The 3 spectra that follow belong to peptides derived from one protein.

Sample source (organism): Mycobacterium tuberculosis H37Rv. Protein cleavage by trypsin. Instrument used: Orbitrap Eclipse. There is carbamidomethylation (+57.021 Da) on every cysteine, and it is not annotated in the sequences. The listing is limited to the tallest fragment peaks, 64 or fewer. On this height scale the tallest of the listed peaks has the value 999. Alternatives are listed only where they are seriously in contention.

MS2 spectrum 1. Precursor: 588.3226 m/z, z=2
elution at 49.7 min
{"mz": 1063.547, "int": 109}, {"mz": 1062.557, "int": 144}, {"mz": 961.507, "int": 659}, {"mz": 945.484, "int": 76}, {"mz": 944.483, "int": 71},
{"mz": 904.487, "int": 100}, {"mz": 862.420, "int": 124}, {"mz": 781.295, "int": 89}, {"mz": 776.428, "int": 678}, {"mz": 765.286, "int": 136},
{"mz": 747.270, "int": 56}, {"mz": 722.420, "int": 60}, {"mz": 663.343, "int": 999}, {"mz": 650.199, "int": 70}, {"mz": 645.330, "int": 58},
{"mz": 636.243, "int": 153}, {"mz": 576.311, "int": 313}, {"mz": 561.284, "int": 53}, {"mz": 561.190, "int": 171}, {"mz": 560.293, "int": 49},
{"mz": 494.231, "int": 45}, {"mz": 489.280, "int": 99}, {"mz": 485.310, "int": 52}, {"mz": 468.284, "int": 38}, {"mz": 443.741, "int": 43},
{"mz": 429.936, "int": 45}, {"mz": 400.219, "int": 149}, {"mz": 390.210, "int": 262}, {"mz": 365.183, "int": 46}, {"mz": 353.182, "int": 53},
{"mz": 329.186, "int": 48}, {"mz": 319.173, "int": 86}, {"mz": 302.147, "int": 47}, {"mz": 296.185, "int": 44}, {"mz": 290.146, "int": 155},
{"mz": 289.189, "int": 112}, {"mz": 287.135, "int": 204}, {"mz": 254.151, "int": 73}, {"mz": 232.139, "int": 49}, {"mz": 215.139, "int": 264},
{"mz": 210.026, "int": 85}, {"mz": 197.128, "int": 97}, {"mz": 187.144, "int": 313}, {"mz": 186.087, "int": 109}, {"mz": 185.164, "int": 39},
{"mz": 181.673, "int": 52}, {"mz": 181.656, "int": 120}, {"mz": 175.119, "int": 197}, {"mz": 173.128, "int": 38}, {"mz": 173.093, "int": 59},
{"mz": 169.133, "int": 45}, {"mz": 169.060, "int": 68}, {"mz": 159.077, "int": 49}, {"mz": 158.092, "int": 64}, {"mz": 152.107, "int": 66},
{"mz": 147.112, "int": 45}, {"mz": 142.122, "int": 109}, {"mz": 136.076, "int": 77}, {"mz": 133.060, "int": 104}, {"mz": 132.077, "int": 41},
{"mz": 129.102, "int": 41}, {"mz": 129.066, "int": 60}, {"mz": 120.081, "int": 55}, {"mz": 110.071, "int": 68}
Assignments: 158.092 = y1-NH3, 159.077 = int TG, 175.119 = y1, 186.087 = int GQ, 187.144 = a2, 197.128 = b2-H2O, 215.139 = b2, 232.139 = y2, 254.151 = b3-H2O, 287.135 = int TGQ, 302.147 = y3-NH3, 319.173 = y3, 390.210 = y4, 400.219 = b4, 443.741 = y9-H2O++, 489.280 = y5, 576.311 = y6, 645.330 = y7-H2O, 663.343 = y7, 776.428 = y8, 904.487 = y9, 944.483 = y10-NH3, 945.484 = y10-NH3 13C, 961.507 = y10, 1062.557 = y11
Candidate peptides:
  LTGQLSSVASGR, 99%

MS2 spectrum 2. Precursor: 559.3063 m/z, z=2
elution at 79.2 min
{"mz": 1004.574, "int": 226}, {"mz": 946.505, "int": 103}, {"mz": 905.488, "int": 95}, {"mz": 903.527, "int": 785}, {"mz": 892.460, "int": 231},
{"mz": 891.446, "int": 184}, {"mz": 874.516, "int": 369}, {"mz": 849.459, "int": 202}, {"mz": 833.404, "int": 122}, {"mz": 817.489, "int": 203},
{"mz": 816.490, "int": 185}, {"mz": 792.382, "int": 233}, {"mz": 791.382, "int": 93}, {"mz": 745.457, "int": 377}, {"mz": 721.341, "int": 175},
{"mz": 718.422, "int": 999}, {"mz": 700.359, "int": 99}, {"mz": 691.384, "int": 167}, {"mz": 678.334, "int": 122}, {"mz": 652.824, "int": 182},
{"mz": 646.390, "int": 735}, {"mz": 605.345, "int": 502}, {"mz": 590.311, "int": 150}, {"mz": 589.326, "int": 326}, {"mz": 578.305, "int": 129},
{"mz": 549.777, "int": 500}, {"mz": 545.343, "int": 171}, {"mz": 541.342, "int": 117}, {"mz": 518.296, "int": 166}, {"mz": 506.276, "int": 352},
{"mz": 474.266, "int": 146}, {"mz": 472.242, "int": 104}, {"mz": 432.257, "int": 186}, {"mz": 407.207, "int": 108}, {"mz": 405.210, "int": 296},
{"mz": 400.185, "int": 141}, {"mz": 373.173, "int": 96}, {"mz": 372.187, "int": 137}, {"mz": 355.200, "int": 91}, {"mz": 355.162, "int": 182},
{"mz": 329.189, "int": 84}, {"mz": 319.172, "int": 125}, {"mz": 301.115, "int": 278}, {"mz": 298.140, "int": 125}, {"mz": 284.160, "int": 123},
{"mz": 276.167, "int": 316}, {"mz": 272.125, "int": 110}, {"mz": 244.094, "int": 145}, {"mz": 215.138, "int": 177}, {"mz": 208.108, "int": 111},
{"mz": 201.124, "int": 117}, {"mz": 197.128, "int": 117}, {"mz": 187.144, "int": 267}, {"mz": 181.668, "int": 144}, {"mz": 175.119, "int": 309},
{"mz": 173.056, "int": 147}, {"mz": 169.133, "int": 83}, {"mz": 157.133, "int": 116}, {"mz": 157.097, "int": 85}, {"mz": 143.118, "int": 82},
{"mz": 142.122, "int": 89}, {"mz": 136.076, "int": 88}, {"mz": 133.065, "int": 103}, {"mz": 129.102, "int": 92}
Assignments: 173.056 = b2, 175.119 = y1, 244.094 = b3, 276.167 = y2, 301.115 = b4, 372.187 = a5, 400.185 = b5, 407.207 = y3, 506.276 = y4, 605.345 = y5, 718.422 = y6, 817.489 = y7, 874.516 = y8
Candidate peptides:
  DGAGVLVVMTR, 99%
Probable co-eluting peptide: LTSAVTLLSGR, 2+, precursor 559.33. Ions: 215.138 = b2, 319.172 = y3, 432.257 = y4, 545.343 = y5, 646.390 = y6, 745.457 = y7, 816.490 = y8, 903.527 = y9, 1004.574 = y10

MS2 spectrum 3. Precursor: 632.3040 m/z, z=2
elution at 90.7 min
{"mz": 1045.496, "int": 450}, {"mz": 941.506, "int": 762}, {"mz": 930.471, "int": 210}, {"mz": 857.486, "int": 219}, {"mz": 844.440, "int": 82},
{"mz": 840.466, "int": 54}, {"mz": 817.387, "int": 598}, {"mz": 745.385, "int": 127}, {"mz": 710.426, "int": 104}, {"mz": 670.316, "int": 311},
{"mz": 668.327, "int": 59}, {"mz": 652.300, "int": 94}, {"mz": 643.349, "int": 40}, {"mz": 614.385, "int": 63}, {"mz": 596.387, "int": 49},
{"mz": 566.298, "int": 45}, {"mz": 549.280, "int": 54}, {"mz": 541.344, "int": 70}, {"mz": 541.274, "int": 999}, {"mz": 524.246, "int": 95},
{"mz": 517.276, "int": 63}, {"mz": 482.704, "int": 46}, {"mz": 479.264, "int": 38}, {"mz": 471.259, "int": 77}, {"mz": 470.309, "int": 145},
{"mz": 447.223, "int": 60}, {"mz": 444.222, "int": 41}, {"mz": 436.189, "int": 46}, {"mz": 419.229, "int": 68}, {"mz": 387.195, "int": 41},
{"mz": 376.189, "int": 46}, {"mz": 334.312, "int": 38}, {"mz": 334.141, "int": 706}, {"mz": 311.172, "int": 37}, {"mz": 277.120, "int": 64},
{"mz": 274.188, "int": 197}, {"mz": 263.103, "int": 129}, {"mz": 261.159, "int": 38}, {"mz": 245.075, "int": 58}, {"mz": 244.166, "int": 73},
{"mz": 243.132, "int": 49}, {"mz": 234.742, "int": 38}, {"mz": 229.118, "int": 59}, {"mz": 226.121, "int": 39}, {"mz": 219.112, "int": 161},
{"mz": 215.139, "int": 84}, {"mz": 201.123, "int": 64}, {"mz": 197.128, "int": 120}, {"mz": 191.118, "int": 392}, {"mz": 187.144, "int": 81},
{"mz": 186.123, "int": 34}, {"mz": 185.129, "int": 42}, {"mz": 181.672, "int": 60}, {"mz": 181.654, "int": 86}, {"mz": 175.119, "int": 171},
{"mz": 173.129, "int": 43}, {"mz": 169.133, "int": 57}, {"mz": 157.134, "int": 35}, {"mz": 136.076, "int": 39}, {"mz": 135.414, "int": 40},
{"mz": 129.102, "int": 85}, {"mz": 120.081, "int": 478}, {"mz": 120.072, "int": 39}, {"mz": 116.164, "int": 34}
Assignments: 120.081 = imm(F), 175.119 = y1, 191.118 = a2, 201.123 = int DL-CO, 219.112 = b2, 229.118 = int DL, 261.159 = int LF, 263.103 = int FD, 277.120 = int FE, 334.141 = b3, 376.189 = int FDL, 387.195 = y3, 419.229 = a4, 444.222 = y4, 447.223 = b4, 524.246 = y5-NH3, 541.274 = y5, 652.300 = y6-H2O, 670.316 = y6, 817.387 = y7, 930.471 = y8, 1045.496 = y9
Candidate peptides:
  AFDLFEPGPDR, 99%
Probable co-eluting peptide: TLGKPVNFVPVIDQDVR, 3+, precursor 633.02. Ions: 215.139 = b2, 274.188 = y2, 517.276 = y4, 745.385 = y6, 857.486 = b8, 941.506 = y8

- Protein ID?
  Mycoketide-CoA synthase (pks12, I6XD69).